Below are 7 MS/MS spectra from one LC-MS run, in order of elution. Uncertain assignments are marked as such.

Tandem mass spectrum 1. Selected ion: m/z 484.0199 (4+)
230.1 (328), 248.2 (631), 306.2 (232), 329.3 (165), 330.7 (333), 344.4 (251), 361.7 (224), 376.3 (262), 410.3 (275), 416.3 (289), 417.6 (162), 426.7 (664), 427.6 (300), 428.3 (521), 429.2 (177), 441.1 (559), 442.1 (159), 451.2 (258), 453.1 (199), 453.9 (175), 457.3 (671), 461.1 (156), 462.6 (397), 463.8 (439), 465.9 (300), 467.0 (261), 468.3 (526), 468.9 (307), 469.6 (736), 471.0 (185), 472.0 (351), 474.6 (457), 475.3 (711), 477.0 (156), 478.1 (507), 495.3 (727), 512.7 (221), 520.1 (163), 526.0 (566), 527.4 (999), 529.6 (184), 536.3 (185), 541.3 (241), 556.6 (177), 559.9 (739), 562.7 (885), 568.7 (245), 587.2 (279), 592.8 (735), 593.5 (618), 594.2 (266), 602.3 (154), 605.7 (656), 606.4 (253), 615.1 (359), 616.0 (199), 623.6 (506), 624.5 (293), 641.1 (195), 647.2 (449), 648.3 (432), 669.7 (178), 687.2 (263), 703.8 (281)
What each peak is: 329.3 y3 +PGR | 457.3 y5 +GA | 615.1 y7 +AS | 541.3 y11 2+
Match: [TMT6plex]-AAHSRVHELSASGAPGR via the M+1 peak, about even

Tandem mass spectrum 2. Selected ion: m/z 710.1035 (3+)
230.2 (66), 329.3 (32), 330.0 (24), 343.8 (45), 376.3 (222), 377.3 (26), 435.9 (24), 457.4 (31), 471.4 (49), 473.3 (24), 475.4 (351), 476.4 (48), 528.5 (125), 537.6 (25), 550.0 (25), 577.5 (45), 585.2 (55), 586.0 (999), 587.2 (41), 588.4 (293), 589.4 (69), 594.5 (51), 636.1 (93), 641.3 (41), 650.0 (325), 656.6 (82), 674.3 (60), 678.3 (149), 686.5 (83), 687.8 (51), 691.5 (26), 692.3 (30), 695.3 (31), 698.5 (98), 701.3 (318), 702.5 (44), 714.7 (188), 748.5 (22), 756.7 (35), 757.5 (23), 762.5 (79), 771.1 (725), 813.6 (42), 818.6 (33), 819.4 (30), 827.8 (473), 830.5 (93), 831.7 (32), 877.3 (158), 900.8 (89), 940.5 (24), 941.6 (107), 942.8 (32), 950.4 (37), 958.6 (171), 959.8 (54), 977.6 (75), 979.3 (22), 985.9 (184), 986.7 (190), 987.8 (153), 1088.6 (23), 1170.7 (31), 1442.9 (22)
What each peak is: 376.3 y1 +K[TMT6plex] | 475.4 y2 +V | 588.4 y3 +L | 830.5 y5 +EL | 958.6 y6 +Q | 537.6 y7 2+ +D | 594.5 y8 2+ +N | 1442.9 y11 +PSA | 900.8 y12 2+ +K[TMT6plex] | 329.3 b1 +[TMT6plex]-V | 686.5 b2 +K[TMT6plex] | 343.8 b2 2+ | 435.9 b4 2+ +PS | 941.6 b5 +A | 1170.7 b7 +ND | 586.0 b7 2+ | 650.0 b8 2+ +Q | 714.7 b9 2+ +E | 771.1 b10 2+ +L | 827.8 b11 2+ +L | 877.3 b12 2+ +V | 457.4 y2-H2O | 528.5 b6 2+ or y7-H2O 2+ | 377.3 y1 iso1 | 476.4 y2 iso1 | 589.4 y3 iso1 | 831.7 y5 iso1 | 942.8 b5 iso1 | 959.8 y6 iso1
Match: [TMT6plex]-VK[TMT6plex]PSANDQELLVK[TMT6plex], almost certain

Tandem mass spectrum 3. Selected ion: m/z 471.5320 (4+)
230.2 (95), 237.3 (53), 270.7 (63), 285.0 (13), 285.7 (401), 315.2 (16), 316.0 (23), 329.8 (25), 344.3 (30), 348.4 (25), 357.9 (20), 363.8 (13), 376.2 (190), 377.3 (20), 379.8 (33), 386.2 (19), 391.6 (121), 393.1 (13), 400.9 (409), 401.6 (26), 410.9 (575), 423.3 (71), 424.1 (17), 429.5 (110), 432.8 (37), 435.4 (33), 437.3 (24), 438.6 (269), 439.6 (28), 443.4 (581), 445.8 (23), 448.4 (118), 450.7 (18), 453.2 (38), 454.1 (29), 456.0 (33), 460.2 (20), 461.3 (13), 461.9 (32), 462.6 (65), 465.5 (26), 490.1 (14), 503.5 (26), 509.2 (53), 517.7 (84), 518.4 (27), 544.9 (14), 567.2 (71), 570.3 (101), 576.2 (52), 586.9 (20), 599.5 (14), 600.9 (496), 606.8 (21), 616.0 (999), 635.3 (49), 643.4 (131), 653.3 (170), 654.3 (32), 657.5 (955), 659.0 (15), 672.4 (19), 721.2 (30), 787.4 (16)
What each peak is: 376.2 y1 +K[TMT6plex] | 570.3 y3 +PP | 285.7 y3 2+ | 567.2 y8 2+ | 616.0 y9 2+ +P | 344.3 b1 +[TMT6plex]-N | 443.4 b2 +V | 653.3 b4 +PL | 600.9 b9 2+ | 657.5 b10 2+ +L | 517.7 y7 2+ or b8 2+ | 377.3 y1 iso1 | 654.3 b4 iso1
Match: [TMT6plex]-NVPLPVIAELPPK[TMT6plex] + a calcium ion in place of two protons (+37.947 Da) (site open), highly likely

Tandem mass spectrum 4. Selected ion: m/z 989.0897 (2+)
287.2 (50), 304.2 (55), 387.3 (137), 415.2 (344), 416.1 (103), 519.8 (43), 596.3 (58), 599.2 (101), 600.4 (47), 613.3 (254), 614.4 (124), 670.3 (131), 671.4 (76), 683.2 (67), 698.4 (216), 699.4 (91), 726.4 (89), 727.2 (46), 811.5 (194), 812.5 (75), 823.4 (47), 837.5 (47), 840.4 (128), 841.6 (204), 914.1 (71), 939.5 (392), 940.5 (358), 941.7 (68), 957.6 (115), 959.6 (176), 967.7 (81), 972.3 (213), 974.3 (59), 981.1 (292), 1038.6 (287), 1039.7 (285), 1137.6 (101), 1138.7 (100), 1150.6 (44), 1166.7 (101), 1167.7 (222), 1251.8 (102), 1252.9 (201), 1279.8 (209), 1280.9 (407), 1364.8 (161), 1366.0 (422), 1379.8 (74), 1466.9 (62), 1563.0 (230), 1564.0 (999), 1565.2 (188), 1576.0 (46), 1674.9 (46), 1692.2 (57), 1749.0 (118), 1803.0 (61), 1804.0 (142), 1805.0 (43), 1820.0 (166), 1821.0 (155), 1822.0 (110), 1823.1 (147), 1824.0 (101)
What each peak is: 304.2 y2 +ER | 613.3 y5 +PIV | 726.4 y6 +L | 840.4 y7 +N | 519.8 y9 2+ +VV | 1166.7 y10 +Q | 1279.8 y11 +L | 1563.0 y14 +PSV | 287.2 b1 +[TMT6plex]-G | 415.2 b2 +Q | 599.2 b4 +PS | 698.4 b5 +V | 811.5 b6 +L | 1137.6 b9 +QVV | 1251.8 b10 +N | 1364.8 b11 +L | 1803.0 b15 | 596.3 y5-NH3 | 823.4 y7-NH3 | 387.3 a2 | 670.3 a5 | 939.5 y8 or b7 | 1038.6 y9 or b8 | 416.1 b2 iso1 | 600.4 b4 iso1 | 614.4 y5 iso1 | 699.4 b5 iso1 | 727.2 y6 iso1 | 812.5 b6 iso1
Match: [TMT6plex]-GQPSVLQVVNLPIVER, almost certain

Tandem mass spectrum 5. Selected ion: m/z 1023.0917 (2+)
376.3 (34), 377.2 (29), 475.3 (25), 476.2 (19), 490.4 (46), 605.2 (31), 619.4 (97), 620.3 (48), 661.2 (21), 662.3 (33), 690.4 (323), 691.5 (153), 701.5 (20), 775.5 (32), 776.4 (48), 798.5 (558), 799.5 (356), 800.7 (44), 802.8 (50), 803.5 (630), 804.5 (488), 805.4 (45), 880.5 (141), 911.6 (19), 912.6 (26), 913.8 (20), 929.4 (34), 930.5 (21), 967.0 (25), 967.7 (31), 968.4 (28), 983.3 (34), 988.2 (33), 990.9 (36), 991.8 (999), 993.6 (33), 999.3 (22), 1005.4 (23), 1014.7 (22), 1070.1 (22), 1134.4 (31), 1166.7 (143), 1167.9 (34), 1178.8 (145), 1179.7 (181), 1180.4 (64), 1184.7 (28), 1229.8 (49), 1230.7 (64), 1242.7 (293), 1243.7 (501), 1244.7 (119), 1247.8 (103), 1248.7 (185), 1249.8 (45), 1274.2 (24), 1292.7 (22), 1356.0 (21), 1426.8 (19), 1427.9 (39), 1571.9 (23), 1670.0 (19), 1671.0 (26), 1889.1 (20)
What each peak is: 376.3 y1 +K[TMT6plex] | 475.3 y2 +V | 701.5 y4 +PE | 798.5 y5 +P | 911.6 y6 +I | 1242.7 y9 +PM[Oxidation]S | 1426.8 y11 +AI | 490.4 b2 +[TMT6plex]-FL | 619.4 b3 +E | 690.4 b4 +A | 803.5 b5 +I | 1247.8 b9 | 1670.0 b13 | 1229.8 b9-H2O | 775.5 a5 | 620.3 b3 iso1 | 691.5 b4 iso1 | 799.5 y5 iso1
Match: [TMT6plex]-FLEAIPM[Oxidation]SIPPEVK[TMT6plex], almost certain

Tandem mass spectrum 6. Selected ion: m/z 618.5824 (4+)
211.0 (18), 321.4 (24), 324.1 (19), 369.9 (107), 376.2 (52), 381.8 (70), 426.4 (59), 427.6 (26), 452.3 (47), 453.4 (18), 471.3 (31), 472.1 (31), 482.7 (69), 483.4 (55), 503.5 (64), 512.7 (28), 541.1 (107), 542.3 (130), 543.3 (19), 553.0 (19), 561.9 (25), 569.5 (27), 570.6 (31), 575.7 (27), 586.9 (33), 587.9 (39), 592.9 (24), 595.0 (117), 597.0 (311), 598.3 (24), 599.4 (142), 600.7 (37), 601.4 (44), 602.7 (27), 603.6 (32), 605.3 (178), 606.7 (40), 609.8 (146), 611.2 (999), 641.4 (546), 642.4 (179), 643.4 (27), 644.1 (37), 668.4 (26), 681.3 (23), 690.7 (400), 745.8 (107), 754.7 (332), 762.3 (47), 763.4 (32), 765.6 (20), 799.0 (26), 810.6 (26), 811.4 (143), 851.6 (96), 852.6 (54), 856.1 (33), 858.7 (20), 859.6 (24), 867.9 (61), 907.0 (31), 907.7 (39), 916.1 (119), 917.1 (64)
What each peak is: 376.2 y1 +K[TMT6plex] | 762.3 y4 +PC[Carbamidomethyl]E | 690.7 y9 2+ | 754.7 y10 2+ +Q | 916.1 y13 2+ +PLI | 471.3 b3 +[TMT6plex]-AIG | 542.3 b4 +A | 641.4 b5 +V | 369.9 b6 2+ +P | 851.6 b7 +L | 745.8 y10-H2O 2+ or y10-NH3 2+ | 543.3 b4 iso1 | 642.4 b5 iso1 | 852.6 b7 iso1
Match: [TMT6plex]-AIGAVPLIQGEYMIPC[Carbamidomethyl]EK[TMT6plex] + an aluminium ion in place of three protons (+23.958 Da) (site open), highly likely

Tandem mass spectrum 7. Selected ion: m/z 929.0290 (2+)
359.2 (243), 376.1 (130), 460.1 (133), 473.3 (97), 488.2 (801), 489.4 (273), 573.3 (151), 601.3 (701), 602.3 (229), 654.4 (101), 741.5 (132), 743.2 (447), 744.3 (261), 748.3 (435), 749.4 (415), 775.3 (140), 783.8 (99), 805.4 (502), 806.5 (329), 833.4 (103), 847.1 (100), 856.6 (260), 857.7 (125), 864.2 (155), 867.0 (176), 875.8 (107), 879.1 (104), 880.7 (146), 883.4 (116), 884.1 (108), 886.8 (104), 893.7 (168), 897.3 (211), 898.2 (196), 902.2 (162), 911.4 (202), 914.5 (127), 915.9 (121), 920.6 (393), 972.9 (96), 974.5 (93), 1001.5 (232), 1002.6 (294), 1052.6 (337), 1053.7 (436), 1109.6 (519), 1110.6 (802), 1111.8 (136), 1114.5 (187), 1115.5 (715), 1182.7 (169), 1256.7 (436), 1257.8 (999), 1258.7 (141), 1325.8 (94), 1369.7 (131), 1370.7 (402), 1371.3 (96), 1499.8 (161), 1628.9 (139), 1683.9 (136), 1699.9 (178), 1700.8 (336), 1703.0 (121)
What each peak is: 743.2 y6 | 856.6 y7 +L | 1052.6 y9 +PV | 1109.6 y10 +G | 1256.7 y11 +F | 1369.7 y12 +I | 359.2 b1 +[TMT6plex]-E | 488.2 b2 +E | 601.3 b3 +I | 748.3 b4 +F | 805.4 b5 +G | 1001.5 b7 +PV | 1114.5 b8 +L | 460.1 a2 | 573.3 a3 | 489.4 b2 iso1 | 602.3 b3 iso1 | 744.3 y6 iso1 | 806.5 b5 iso1 | 857.7 y7 iso1
Match: [TMT6plex]-EEIFGPVLPIVC[Carbamidomethyl]VR, almost certain

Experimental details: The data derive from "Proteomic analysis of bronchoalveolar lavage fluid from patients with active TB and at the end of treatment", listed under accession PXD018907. Sample origin: Homo sapiens. BALF supernatant filtered, concentrated, albumin/IgG depleted, acetone precipitated, FASP trypsin digestion, TMT 10-plex labelling, pooled, C18 StageTip high-pH fractionation (10 fractions); nanoLC C18, Orbitrap Fusion Lumos, positive DDA SPS-MS3. Experimental condition: material: bronchoalveolar lavage fluid supernatant; mixed groups: active TB pretreatment and end of treatment in one TMT set; extract: albumin and IgG depleted, C18 StageTip fractionated peptides; fraction: fraction 7. The peptides result from digestion with trypsin. How were the spectra acquired? On Orbitrap Fusion Lumos, using CID. MS2 resolution: low (0.5 m/z tolerance).